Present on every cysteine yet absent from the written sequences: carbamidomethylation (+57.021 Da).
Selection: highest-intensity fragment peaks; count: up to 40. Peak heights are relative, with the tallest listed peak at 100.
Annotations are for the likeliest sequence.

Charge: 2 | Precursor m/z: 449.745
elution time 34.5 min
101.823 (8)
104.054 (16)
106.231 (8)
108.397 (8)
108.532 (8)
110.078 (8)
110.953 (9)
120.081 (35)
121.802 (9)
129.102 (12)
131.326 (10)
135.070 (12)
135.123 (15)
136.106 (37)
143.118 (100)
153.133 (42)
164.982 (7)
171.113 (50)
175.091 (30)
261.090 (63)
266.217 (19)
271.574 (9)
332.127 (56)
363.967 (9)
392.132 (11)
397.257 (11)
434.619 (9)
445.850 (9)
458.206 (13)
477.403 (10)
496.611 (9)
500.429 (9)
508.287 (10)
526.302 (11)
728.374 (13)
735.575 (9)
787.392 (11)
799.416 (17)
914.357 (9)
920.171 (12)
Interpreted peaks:
ion	m/z
Imm-M	104.054
y1-H2O	135.123
y1-NH3	136.106
a2	143.118
y1	153.133
b2	171.113
int(ME)	261.090
y2	266.217
int(AME)	332.127
int(MEM)	392.132
y3	397.257
y4-H2O	508.287
y4	526.302
y6	728.374
y7	799.416
Top hit: VAAMEMLK[Label:13C(6)], firm, 99%
Theoretical neutral mass: 897.4759 Da
Share of listed intensity explained: 63%
Organism: Mus musculus
Neutral mass: 897.475 Da

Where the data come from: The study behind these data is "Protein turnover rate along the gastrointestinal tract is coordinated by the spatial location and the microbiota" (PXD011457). In terms of species, the sample is from Mus musculus. The digestion used trypsin. The spectra were recorded with HCD fragmentation.